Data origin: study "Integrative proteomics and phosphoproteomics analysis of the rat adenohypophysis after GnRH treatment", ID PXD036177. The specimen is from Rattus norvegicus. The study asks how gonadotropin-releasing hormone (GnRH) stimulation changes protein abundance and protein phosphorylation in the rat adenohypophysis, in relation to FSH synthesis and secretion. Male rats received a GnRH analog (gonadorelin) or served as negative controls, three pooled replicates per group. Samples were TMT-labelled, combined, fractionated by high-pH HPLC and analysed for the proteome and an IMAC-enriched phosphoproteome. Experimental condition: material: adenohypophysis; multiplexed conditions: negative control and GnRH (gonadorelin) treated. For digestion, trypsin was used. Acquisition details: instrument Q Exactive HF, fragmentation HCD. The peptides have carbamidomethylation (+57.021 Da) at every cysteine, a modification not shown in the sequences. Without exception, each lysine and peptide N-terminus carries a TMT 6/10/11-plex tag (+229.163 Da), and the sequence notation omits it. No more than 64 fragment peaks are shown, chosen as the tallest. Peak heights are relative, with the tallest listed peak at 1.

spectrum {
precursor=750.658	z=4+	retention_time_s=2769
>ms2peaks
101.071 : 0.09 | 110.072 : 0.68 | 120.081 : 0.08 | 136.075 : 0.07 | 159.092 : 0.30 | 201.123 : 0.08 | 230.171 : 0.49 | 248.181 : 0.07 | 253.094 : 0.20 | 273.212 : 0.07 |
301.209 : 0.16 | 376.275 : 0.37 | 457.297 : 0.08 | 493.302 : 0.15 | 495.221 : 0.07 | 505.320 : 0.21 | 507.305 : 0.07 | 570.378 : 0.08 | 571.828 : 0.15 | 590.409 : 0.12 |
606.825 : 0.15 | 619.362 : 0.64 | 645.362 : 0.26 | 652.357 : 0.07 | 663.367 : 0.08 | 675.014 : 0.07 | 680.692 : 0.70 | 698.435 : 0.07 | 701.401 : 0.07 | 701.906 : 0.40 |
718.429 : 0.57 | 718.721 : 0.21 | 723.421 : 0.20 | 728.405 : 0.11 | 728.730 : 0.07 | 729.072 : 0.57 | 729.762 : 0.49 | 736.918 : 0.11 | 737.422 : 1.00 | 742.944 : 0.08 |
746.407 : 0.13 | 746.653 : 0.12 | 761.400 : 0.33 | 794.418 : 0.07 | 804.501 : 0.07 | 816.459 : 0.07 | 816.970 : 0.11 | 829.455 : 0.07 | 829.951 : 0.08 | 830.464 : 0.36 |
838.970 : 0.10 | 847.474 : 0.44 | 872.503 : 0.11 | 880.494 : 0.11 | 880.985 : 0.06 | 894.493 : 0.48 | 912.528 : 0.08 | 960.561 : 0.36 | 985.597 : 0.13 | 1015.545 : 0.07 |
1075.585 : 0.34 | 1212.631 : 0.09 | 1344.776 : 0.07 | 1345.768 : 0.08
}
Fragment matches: 376.28 [y1+ +K] | 505.32 [y2+ +E] | 619.36 [y3+ +N] | 718.43 [y4+ +V] | 847.47 [y5+ +E] | 960.56 [y6+ +L] | 1075.59 [y7+ +D] | 1212.63 [y8+ +H] | 606.83 [y8++] | 301.21 [b1+ +A] | 507.31 [b5++] | 571.83 [b6++ +E] | 645.36 [b7++ +F] | 701.91 [b8++ +L] | 737.42 [b9++ +A] | 830.46 [b10++ +W] | 894.49 [b11++ +Q] | 680.69 [b13+++ +HD] | 761.40 [b15+++ +LE] | 794.42 [b16+++ +V] | 701.40 [y4-NH3+] | 829.46 [y5-H2O+] | 273.21 [a1+] | 746.41 [precursor-NH3++++] | 253.09 [int HD] | 495.22 [int HDLE] | 101.07 [imm Q] | 110.07 [imm H] | 120.08 [imm F] | 159.09 [imm W] | 230.17 [cleaved tag] | 746.65 [precursor-NH3++++ isotope]
Shortlist:
- APEKEEFLAWQHDLEVNEK (high)
Formula: C128[13C]12H214N29[15N]3O40 | Calculated monoisotopic mass: 2998.6009 Da | Explained intensity: 71% | Protein match: 5'-AMP-activated protein kinase subunit beta-1 (Prkab1, P80386) | Residues: 54-72